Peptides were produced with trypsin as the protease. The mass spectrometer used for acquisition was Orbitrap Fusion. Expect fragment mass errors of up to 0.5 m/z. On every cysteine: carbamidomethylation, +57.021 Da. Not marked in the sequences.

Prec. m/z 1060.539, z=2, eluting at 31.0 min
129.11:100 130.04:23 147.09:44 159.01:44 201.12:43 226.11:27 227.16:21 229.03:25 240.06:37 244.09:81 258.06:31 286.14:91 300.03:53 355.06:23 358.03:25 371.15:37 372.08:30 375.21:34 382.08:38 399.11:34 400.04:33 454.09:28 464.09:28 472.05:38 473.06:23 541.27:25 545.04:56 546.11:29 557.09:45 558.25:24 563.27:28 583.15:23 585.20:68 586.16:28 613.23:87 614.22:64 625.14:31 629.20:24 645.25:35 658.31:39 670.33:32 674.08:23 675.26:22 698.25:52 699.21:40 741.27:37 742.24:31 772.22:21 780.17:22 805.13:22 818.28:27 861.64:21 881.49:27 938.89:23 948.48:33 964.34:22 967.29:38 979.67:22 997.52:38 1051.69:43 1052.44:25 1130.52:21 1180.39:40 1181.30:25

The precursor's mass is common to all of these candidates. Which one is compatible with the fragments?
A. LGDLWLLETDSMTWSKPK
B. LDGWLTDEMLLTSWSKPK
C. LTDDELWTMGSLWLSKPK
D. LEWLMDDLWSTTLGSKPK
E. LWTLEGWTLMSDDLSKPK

LGDLWLLETDSMTWSKPK, listed as A. For the b and y ions, the match counts are 12 for A, 9 for B, 4 for C, 5 for D and 5 for E.

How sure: 98%
Fragment ions: 147.09 = y1; 244.09 = y2; 645.25 = y5; 964.34 = y8; 1180.39 = y10; 861.64 = y14 2+; 286.14 = b3; 399.11 = b4; 585.20 = b5; 698.25 = b6; 938.89 = b16 2+; 129.11 = y1-H2O; 226.11 = y2-H2O; 355.06 = y3-NH3; 258.06 = a3; 1051.69 = prec-H2O 2+; 159.01 = imm W; 586.16 = b5 M+1; 1181.30 = y10 M+1